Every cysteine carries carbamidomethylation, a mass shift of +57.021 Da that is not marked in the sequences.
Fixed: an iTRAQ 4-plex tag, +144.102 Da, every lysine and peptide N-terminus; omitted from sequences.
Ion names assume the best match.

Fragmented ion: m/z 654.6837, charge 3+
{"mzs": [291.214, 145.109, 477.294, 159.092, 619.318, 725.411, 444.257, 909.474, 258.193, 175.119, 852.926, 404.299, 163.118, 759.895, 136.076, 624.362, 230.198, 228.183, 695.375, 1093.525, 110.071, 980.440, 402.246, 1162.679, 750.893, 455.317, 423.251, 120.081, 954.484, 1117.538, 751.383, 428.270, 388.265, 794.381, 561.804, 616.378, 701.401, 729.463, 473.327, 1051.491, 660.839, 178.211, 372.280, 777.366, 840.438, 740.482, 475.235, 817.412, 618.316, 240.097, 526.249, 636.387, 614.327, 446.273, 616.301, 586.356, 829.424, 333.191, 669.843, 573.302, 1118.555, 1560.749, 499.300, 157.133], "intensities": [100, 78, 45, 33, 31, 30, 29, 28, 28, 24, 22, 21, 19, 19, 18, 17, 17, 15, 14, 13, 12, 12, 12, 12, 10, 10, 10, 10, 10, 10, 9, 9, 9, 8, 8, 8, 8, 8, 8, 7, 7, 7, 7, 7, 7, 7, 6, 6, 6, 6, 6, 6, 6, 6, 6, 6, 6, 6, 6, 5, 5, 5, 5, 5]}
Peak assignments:
y1: 291.214
y2: 477.294
y3: 624.362
y4: 725.411
y5: 840.438
y6: 954.484
y7: 1117.538
y8^2: 695.375
y9^2: 759.895
y10^2: 817.412
y11^2: 852.926
b1: 258.193
b3: 444.257
b4: 573.302
b5^2: 423.251
b7^2: 561.804
b8^2: 619.318
b9^2: 669.843
y9-H2O^2: 750.893
y9-NH3^2: 751.383
b9-H2O^2: 660.839
a1: 230.198
internal EK: 402.246
imm. F: 120.081
imm. Y: 136.076
imm. W: 159.092
tag ion: 145.109
Best hit: IADEKYNDTFWK
ID confidence: 99%
Other possibilities: nothing close
Calculated mass: 1961.0260 Da; Mass error: +1.7 ppm; Matched intensity: 63%; Bond coverage: 11 of 11; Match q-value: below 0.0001; Precursor neutral mass: 1961.029 Da

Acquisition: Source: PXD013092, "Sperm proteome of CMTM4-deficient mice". This sample is of Mus musculus origin. Recorded for this sample: material: sperm; itraq mix: Cmtm4 knockout and wild type. Digestion protease: trypsin. Spectra from Q Exactive.